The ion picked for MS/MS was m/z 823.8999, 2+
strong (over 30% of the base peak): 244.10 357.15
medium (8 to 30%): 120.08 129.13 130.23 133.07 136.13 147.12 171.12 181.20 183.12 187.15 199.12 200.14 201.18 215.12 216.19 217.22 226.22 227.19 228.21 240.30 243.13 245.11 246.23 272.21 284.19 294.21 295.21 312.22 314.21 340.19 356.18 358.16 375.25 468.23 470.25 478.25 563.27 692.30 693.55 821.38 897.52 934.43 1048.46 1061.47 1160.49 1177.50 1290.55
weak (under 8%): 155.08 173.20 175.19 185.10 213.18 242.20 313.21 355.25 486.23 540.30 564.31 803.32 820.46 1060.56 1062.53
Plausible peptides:
  DQLLENLQ(+0.98)EGMEVK: 0.95
Mods: deamidation on Q8; Mass error: -1.0 ppm; Measured neutral mass: 1645.785 Da; Stretches of unproven order: D1-Q2, G10-M11, E12-V13
Labelled peaks: 244.10 -> b_2+, 357.15 -> b_3+, 1177.50 -> y_10+, 1048.46 -> y_9+, 129.13 -> y_1-H2O+, 1290.55 -> y_11+, 563.27 -> y_5+, 470.25 -> b_4+, 147.12 -> y_1+, 692.30 -> y_6+, 821.38 -> y_7+, 934.43 -> y_8+, 375.25 -> y_3+, 340.19 -> b_3-NH3+, 1160.49 -> y_10-NH3+, 803.32 -> y_7-H2O+, 564.31 -> y_5+ 13C

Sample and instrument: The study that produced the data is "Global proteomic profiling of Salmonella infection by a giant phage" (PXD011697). The origin of the sample is Salmonella phage SPN3US. Sample conditions: material: cells; medium: M9CA medium with glucose. For digestion, trypsin was used. Data acquired on Orbitrap Fusion Lumos. Fragment m/z values are accurate only to about 0.5.